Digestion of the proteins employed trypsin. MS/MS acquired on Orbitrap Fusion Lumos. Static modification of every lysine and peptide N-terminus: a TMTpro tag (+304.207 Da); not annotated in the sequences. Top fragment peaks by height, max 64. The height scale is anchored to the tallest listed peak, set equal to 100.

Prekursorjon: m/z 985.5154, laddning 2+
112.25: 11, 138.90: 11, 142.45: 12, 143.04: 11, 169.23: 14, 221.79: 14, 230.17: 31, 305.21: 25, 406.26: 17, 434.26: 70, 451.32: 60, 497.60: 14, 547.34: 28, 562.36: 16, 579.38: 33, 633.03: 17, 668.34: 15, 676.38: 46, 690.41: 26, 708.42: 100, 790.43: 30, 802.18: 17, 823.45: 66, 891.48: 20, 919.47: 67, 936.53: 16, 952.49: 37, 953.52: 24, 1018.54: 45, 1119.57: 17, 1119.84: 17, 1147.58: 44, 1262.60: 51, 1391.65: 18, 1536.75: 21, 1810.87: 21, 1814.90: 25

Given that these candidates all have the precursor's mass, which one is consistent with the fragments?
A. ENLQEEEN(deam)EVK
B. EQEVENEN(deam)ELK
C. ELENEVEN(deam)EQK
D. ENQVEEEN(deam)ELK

(C)

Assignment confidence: very high, 99%
Fragment annotation: 708.42 -> y(3), 434.26 -> b(1), 919.47 -> b(5), 823.45 -> y(4), 451.32 -> y(1), 1262.60 -> b(8), 676.38 -> b(3), 1018.54 -> b(6), 1147.58 -> b(7), 952.49 -> y(5), 579.38 -> y(2), 790.43 -> b(4), 547.34 -> b(2), 690.41 -> y(3)-H2O, 305.21 -> cleaved tag, 891.48 -> a(5), 1391.65 -> b(9), 406.26 -> a(1), 562.36 -> y(2)-NH3